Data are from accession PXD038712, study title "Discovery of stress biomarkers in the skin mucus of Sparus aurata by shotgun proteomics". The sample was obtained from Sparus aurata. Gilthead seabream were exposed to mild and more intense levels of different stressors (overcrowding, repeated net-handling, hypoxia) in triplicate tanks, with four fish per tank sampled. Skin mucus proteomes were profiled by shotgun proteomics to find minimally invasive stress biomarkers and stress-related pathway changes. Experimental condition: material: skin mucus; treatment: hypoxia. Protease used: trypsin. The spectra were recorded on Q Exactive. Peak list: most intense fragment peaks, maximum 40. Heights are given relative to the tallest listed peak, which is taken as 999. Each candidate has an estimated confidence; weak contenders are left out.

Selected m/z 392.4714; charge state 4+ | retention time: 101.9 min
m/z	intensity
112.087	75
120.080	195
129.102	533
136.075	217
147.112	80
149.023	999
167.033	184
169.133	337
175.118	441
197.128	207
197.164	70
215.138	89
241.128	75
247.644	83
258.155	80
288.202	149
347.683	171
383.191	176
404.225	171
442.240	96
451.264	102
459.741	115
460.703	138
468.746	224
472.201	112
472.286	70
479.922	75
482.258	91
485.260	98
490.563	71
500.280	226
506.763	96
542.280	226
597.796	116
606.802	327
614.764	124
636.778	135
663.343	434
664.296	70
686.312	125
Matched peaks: Imm-R-NH3 = 112.087 | Imm-F = 120.080 | Imm-Y = 136.075 | b3-H2O++ = 169.133 | y1 = 175.118 | y2 = 288.202 | y6++ = 442.240 | y3 = 451.264 | y11+++ = 485.260 | y7++ = 506.763 | y8++ = 542.280 | y9-H2O++ = 597.796 | y9++ = 606.802 | y10++ = 663.343
Proposed peptide: IKLEAERFEYLR (0.99)
PTMs: none
Monoisotopic mass: 1565.8566 Da
Mass error: -0.1 ppm
Protein: Serine--tRNA ligase, cytoplasmic (SARS1, A0A671UBC4)
Location: 164-175
Species: Sparus aurata
Observed mass: 1565.856 Da
Stretches of unproven order: R7-E9